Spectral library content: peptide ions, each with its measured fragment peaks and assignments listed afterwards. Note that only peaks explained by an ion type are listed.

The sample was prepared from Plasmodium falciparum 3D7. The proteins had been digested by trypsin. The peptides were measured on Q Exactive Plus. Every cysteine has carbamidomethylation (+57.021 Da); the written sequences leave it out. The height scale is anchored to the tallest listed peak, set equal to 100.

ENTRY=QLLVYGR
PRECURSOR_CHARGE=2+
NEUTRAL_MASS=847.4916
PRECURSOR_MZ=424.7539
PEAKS
101.071/5 a1
136.076/21 Imm-Y
158.093/7 y1-NH3
175.119/19 y1
185.165/12 int LV-CO
213.160/6 int LV
214.155/30 a2
215.114/8 y2-NH3
224.140/32 b2-H2O
225.123/5 b2-NH3
232.141/17 y2
242.150/7 b2
337.224/9 b3-H2O
338.207/12 b3-NH3
355.234/4 b3
378.177/13 y3-NH3
395.204/75 y3
415.748/39 precursor-H2O^2
436.292/3 b4-H2O
494.273/67 y4
607.357/100 y5
720.443/9 y6
Match probability: 99%